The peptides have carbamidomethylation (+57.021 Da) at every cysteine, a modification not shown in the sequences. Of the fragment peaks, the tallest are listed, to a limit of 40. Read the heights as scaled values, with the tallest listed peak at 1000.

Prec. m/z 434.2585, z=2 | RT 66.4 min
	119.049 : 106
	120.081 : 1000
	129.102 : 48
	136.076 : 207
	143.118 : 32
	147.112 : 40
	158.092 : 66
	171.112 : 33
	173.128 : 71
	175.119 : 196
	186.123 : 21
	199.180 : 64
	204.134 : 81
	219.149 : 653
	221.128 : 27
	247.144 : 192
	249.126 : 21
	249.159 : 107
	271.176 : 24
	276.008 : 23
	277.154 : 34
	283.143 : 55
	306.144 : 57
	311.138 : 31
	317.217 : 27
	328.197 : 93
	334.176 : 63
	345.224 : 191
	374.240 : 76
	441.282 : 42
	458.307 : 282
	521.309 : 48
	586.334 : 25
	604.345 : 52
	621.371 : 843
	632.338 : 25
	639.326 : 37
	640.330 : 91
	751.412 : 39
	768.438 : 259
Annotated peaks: 175.119 = y1, 345.224 = y3, 458.307 = y4, 621.371 = y5, 768.438 = y6, 247.144 = b2, 158.092 = y1-NH3, 271.176 = y2-NH3, 328.197 = y3-NH3, 441.282 = y4-NH3, 604.345 = y5-NH3, 751.412 = y6-NH3, 219.149 = a2, 143.118 = internal IG-CO, 171.112 = internal IG, 249.159 = internal YI-CO, 277.154 = internal YI, 283.143 = internal FY-CO, 311.138 = internal FY, 334.176 = internal YIG, 120.081 = F immonium, 136.076 = Y immonium
Best candidate: VFYIGLR [near certain]
Modifications: none; Elemental formula: C43H66N10O9; Explained intensity: 84%; Protein match: PITH domain-containing protein 1 (PITHD1, Q9GZP4); Protein positions: 167-173; Taxon: Homo sapiens; Precursor neutral mass: 866.502 Da; Stretches of unproven order: G5-L6

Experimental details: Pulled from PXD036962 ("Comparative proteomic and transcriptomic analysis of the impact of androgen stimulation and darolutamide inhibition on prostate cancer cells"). This sample is of Homo sapiens origin. The sample: strain: VCaP; material: prostate cancer cell line. The proteins underwent trypsin digestion. Recorded with HCD fragmentation (instrument: Q Exactive Plus).